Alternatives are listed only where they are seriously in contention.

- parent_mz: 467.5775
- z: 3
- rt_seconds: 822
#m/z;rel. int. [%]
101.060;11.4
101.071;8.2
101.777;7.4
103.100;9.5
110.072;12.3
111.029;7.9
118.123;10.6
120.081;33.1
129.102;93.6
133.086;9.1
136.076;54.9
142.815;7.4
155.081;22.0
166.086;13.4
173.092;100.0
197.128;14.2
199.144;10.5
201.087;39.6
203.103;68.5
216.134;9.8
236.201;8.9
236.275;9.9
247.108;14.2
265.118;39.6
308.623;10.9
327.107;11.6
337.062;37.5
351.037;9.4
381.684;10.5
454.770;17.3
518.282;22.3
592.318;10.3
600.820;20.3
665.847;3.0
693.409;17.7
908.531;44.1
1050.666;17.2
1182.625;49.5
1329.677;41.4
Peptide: AEEYSKDRKKF (secure, 99%)
Mods: none | Molecular formula: C62H97N17O20 | Precursor error: +0.8 ppm | Intensity explained: 47% | Bond coverage: 5 of 10 | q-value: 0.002 | Residues whose order the peaks leave open: E3-Y4, S5-K6, D7-K10
Ions assigned: y1 = 166.086, y5 = 693.409, y7 = 908.531, y7 2+ = 454.770, y9 2+ = 600.820, y10 = 1329.677, b2 = 201.087, y9-H2O = 1182.625, a2 = 173.092, SK internal = 216.134, F immonium = 120.081, Y immonium = 136.076

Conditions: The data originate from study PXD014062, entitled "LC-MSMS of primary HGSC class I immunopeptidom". The sample analysed here came from Homo sapiens. Recorded for this sample: material: ovarian tumor tissue; clinical group: high-grade serous ovarian carcinoma; extract: MHC class I immunoprecipitated peptides (W6/32). The spectra come from peptides that were not subjected to protease digestion. Instrument used: Q Exactive HF.